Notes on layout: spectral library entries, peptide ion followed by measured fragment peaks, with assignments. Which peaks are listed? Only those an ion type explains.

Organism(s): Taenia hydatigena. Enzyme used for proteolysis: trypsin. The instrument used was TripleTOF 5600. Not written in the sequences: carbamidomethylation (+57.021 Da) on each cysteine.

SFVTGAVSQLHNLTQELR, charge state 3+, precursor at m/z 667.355
120.082=10 imm. F
207.114=80 a2
230.114=8 int TQ
235.109=56 b2
288.201=12 y2
334.182=11 b3
435.223=10 b4
545.308=6 y4
646.345=15 y5
759.433=10 y6
873.470=31 y7
1010.536=54 y8
1123.613=13 y9
1233.666=6 y10-H2O
1251.695=5 y10
1338.711=12 y11
1437.771=15 y12
1508.802=11 y13
1565.832=56 y14
1648.851=5 y15-H2O
1666.883=100 y15
1765.949=56 y16
Conf.: firm

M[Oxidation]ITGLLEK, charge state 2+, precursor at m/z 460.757
129.103=8 y1-H2O
130.087=5 y1-NH3
147.112=5 y1
233.132=36 a2
258.142=6 y2-H2O
261.128=10 b2
272.161=9 int ITG
276.155=8 y2
385.244=4 int ITGL
389.234=10 y3
452.240=6 precursor-NH3++
559.354=5 y5
660.393=56 y6
773.482=8 y7
920.510=100 precursor
Conf.: firm

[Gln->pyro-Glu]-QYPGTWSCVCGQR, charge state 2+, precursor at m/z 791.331
136.076=15 imm. Y
175.122=29 y1
238.118=23 int PGT-H2O
256.128=23 int PGT
360.197=18 y3
503.199=13 y4-NH3
512.218=18 b5-H2O
520.228=47 y4
530.233=19 b5
619.295=21 y5
654.277=46 y11++
698.299=16 b6-H2O
779.344=21 y6
866.364=100 y7
1052.438=56 y8
1210.497=17 y10
1289.550=37 y11-H2O
Conf.: firm

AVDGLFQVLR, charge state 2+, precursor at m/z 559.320
171.116=7 b2
175.122=8 y1
258.150=8 a3
286.140=17 b3
288.206=8 y2
343.161=14 b4
387.274=7 y3
428.252=13 a5
456.243=12 b5
515.338=12 y4
662.403=93 y5
775.481=16 y6
832.500=32 y7
947.531=100 y8
1117.635=20 precursor
Conf.: firm